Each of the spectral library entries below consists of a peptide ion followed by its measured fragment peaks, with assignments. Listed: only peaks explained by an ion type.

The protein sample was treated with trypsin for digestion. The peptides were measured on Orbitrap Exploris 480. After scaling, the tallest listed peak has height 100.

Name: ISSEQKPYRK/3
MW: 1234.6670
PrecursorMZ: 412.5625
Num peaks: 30
129.102 36 y1-H2O
136.076 9 Imm-Y
147.076 6 int SS-CO
147.113 3 y1
157.061 3 int SS-H2O
173.128 8 a2
175.071 4 int SS
189.087 3 int SE-CO
201.123 4 b2
217.082 4 int SE
240.098 3 int EQ-H2O
258.109 4 int EQ
286.104 7 int SSE-H2O
304.115 3 int SSE
345.141 3 int SEQ
417.224 2 int PYR
432.173 3 int SSEQ
545.321 4 y4-H2O
546.302 5 y4-NH3
552.793 4 y9-H2O^2+
563.330 97 y4
691.427 25 y5
802.458 17 y6-NH3
819.483 23 y6
930.521 13 y7-H2O
948.525 12 y7
1018.536 5 y8-NH3
1035.558 33 y8
1105.567 14 y9-NH3
1122.589 100 y9
Certainty: 0.99

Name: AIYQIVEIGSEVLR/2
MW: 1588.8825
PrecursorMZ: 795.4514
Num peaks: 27
136.076 24 Imm-Y
157.134 10 a2
175.119 5 y1
185.129 9 b2
201.123 2 int VE-CO
229.118 2 int VE
242.151 2 int QI
292.130 29 int YQ
342.203 3 int IVE
348.192 6 b3
387.272 3 y3
405.213 9 int IYQ
448.257 2 a4
476.251 13 b4
561.338 3 a5
589.334 6 b5
603.345 6 y5
660.367 37 y6
773.452 25 y7
817.449 3 b7
884.482 4 y8-H2O
902.495 53 y8
1001.562 100 y9
1114.646 53 y10
1224.695 6 y11-H2O
1242.706 20 y11
1405.770 13 y12
Certainty: 0.99

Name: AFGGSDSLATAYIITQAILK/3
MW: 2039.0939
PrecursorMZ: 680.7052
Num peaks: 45
120.081 37 Imm-F
129.103 5 y1-H2O
130.086 5 y1-NH3
136.076 57 Imm-Y
147.113 10 y1
191.118 40 a2
199.180 5 int II-CO
207.113 3 int AY-CO
215.139 3 int IT
219.113 16 b2
227.176 4 int II
235.109 3 int AY
249.160 9 int YI-CO
260.197 13 y2
277.155 4 int YI
301.151 13 int TQA
317.108 4 int GGSD
336.155 3 int TAY
373.281 8 y3
414.235 24 int ITQA
444.318 14 y4
555.352 3 y5-NH3
572.377 16 y5
604.238 5 b7-H2O
622.247 6 b7
673.424 70 y6
707.337 4 a8
717.318 9 b8-H2O
735.329 12 b8
786.508 100 y7
788.360 7 b9-H2O
806.365 7 b9
889.404 39 b10-H2O
899.593 48 y8
907.411 8 b10
960.443 34 b11-H2O
978.456 13 b11
1062.657 39 y9
1123.506 9 b12-H2O
1133.703 11 y10
1141.511 12 b12
1234.741 17 y11
1254.595 4 b13
1287.766 4 y12-H2O
1305.783 8 y12
Certainty: 0.99